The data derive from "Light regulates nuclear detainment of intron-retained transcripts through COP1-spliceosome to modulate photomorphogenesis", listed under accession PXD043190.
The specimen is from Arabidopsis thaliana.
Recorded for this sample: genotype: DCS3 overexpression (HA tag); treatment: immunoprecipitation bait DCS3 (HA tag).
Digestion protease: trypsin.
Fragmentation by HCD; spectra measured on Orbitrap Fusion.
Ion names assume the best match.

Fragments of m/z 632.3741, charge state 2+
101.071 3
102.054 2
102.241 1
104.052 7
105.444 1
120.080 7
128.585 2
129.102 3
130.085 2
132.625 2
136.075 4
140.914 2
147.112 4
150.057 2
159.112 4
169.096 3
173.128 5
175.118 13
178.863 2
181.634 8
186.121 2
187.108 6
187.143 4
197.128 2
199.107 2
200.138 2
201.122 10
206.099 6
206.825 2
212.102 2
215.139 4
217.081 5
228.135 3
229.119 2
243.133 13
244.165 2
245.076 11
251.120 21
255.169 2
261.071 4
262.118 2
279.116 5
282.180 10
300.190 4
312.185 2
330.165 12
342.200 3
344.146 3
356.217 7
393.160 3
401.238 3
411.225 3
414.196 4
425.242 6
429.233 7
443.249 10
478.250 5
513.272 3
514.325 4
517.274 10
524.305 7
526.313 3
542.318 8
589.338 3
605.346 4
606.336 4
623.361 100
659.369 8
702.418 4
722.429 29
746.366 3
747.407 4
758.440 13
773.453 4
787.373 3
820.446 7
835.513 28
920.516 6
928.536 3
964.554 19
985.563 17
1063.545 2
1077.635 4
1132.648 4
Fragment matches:
102.05,Imm-E
159.11,a2
169.10,b2-H2O
173.13,internal-SL-CO
175.12,y1
187.11,b2
187.14,internal-TL-CO
197.13,internal-VP
199.11,internal-PT
201.12,internal-SL
215.14,internal-TL
243.13,internal-LE
282.18,b3-H2O
300.19,b3
312.19,y5^2
330.17,internal-SLE
342.20,internal-ELV
356.22,internal-LEL
401.24,a4
411.23,b4-H2O
429.23,b4
443.25,internal-SLEL
514.33,a5
524.31,b5-H2O
526.31,y4
542.32,b5
605.35,y5-H2O
606.34,y5-NH3
623.36,y5
722.43,y6
835.51,y7
964.55,y8
1077.64,y9
Candidate: VSLELVPTLHR
Estimated probability: 99%
Modified residues: none
Monoisotopic mass: 1262.7347 Da
Explained intensity: 59%
Bond coverage: 7 of 10